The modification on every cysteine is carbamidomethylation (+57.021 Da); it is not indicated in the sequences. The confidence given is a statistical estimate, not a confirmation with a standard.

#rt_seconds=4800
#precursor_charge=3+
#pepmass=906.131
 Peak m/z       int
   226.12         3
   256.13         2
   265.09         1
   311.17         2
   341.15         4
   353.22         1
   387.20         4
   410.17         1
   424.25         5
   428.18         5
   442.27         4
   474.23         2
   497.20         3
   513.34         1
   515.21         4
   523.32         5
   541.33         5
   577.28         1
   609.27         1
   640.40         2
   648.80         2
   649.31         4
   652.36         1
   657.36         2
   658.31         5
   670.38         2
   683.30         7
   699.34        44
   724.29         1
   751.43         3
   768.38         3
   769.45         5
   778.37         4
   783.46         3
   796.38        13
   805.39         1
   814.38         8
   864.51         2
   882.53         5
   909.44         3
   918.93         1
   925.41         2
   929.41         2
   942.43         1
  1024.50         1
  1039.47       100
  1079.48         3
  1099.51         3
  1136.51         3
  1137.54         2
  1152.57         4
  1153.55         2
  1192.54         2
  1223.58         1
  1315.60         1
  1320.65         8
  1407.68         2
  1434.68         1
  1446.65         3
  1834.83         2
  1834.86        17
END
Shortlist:
1. GVATLVVEIPGTGDSPALPQDPQSPDR | very high, 99%
Molecular formula: C117H190N32O42; Share of listed intensity explained: 75%; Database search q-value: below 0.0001; Precursor neutral mass: 2715.371 Da
Assignments: 387.20 [y3 +PDR], 474.23 [y4 +S], 699.34 [y6 +PQ], 814.38 [y7 +D], 942.43 [y8 +Q], 1039.47 [y9 +P], 1152.57 [y10 +L], 1223.58 [y11 +A], 1320.65 [y12 +P], 1407.68 [y13 +S], 1834.86 [y18], 442.27 [b5], 541.33 [b6 +V], 640.40 [b7 +V], 769.45 [b8 +E], 882.53 [b9 +I], 925.41 [y8-NH3], 909.44 [y18-NH3²⁺], 311.17 [b4-H2O], 424.25 [b5-H2O], 523.32 [b6-H2O], 751.43 [b8-H2O], 864.51 [b9-H2O], 513.34 [a6], 226.12 [int. PQ], 256.13 [int. PGT], 341.15 [int. PQD], 428.18 [int. DPQS], 515.21 [int. PGTGDS]

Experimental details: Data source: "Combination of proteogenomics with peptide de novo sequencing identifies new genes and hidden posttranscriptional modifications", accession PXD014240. The sample is from Sordaria macrospora. Sample conditions: strain: R19027 (wild type); genotype: wild type; genome: PRJNA391581; material: mycelium; time: 7 days; medium: BMM liquid medium; method: trypsin digestion, pH 8. The protease here was trypsin.